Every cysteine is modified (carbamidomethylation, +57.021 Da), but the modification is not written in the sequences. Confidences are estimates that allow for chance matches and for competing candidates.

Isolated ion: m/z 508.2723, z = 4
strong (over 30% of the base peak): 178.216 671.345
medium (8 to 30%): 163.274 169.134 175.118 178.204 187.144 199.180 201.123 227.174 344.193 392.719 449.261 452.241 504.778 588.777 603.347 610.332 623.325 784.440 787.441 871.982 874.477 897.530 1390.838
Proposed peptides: {"EALTK(+114.04)QGYQLIGSHSGVK": "60%"}
Neutral mass: 2029.060 Da
Fragment assignments: 392.719: y8^2+ | 449.261: y9^2+ | 504.778: y10-17^2+ | 623.325: y12^2+ | 671.345: y7 | 784.440: y8 | 897.530: y9

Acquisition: The sample analysed here came from Homo sapiens. The sample: strain: HEK293T; material: cells; genotype: mysterin wild type overexpression; extract: K-ε-GG ubiquitin remnant peptide enrichment. Digestion enzyme: trypsin. Peptides were fragmented with HCD and the spectra were recorded on Orbitrap Fusion Lumos.